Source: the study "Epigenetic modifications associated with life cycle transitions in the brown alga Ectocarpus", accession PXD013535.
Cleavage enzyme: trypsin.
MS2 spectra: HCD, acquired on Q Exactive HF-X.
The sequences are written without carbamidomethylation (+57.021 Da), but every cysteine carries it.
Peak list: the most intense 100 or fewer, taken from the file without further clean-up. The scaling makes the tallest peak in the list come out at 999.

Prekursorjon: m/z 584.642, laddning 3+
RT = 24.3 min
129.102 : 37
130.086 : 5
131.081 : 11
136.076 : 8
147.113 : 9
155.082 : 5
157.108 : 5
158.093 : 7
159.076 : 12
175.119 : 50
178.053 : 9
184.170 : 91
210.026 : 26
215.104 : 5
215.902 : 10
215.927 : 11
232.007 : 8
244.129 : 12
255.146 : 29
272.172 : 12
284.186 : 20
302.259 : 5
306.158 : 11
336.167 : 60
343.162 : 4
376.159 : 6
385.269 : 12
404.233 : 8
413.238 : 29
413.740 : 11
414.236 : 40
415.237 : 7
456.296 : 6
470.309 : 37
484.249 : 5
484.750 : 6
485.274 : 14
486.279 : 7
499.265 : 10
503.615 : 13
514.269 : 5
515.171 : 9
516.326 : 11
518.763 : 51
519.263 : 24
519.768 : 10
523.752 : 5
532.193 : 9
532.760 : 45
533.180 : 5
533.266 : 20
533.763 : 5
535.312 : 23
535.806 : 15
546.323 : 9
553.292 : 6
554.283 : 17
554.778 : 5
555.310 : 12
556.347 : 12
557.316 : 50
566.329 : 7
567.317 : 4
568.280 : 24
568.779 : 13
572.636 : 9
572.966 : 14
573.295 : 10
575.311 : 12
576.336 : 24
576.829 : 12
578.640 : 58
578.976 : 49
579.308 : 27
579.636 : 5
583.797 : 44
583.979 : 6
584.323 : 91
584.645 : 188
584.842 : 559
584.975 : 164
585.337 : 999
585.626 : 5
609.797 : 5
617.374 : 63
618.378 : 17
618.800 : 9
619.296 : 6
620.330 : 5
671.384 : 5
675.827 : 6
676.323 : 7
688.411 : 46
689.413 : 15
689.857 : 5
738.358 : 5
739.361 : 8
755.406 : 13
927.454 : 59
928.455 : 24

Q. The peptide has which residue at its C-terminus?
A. Arginine, written R.

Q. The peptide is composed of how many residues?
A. Peptide length = 16 residues.

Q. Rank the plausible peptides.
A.
1. GGELRIEGDHATNVKR (confidence 99%)

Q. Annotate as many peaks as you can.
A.
m/z 157.11: y1-H2O+
m/z 158.09: y1-NH3+
m/z 175.12: y1+
m/z 404.23: y7-H2O++
m/z 413.24: y7++
m/z 413.74: y7++ 13C
m/z 499.27: y9++
m/z 503.62: y13+++
m/z 516.33: y4+
m/z 523.75: b10-H2O++
m/z 532.76: b10++
m/z 533.27: b10++ 13C
m/z 533.76: b10++ 13C2
m/z 568.28: b11++
m/z 568.78: b11++ 13C
m/z 578.64: precursor-H2O+++
m/z 578.98: precursor-H2O+++ 13C
m/z 579.31: precursor-H2O+++ 13C2
m/z 584.65: precursor+++
m/z 584.98: precursor+++ 13C
m/z 609.80: b12-H2O++
m/z 617.37: y5+
m/z 618.38: y5+ 13C
m/z 618.80: b12++
m/z 619.30: b12++ 13C
m/z 620.33: y11++
m/z 671.38: y6-NH3+
m/z 675.83: b13++
m/z 676.32: b13++ 13C
m/z 688.41: y6+
m/z 689.41: y6+ 13C
m/z 689.86: y12-NH3++
m/z 755.41: b7+
m/z 927.45: b9+
m/z 928.46: b9+ 13C